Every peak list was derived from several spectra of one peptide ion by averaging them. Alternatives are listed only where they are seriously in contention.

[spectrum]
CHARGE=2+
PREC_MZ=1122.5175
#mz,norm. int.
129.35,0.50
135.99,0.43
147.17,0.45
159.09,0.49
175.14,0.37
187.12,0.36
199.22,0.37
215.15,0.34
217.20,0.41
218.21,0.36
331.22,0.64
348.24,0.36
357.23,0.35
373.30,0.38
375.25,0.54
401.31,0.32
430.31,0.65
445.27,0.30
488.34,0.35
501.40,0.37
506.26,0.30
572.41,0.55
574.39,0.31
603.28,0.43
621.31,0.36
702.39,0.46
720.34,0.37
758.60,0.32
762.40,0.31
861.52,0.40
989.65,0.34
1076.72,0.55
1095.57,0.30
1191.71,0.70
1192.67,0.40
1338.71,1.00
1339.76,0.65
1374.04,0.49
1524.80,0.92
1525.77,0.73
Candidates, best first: {"GTDTMDVWFDSGSSWAAVLAK": "99%"}
PTMs: none
Chemical formula: C100H146N24O33S
Cleavages seen: 15 of 20
Stretches of unproven order: G1-T4, G12-S14
Marked peaks: 147.17: y1, 218.21: y2, 331.22: y3, 430.31: y4, 501.40: y5, 572.41: y6, 758.60: y7, 989.65: y10, 1076.72: y11, 1191.71: y12, 1338.71: y13, 1524.80: y14, 375.25: b4, 506.26: b5, 621.31: b6, 720.34: b7, 357.23: b4-H2O, 603.28: b6-H2O, 702.39: b7-H2O, 1192.67: y12 isotope, 1339.76: y13 isotope, 1525.77: y14 isotope

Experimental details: The biological material was derived from Zea mays. For these spectra the fragmentation method was HCD. Fragment masses are of low resolution, good to about 0.5 m/z.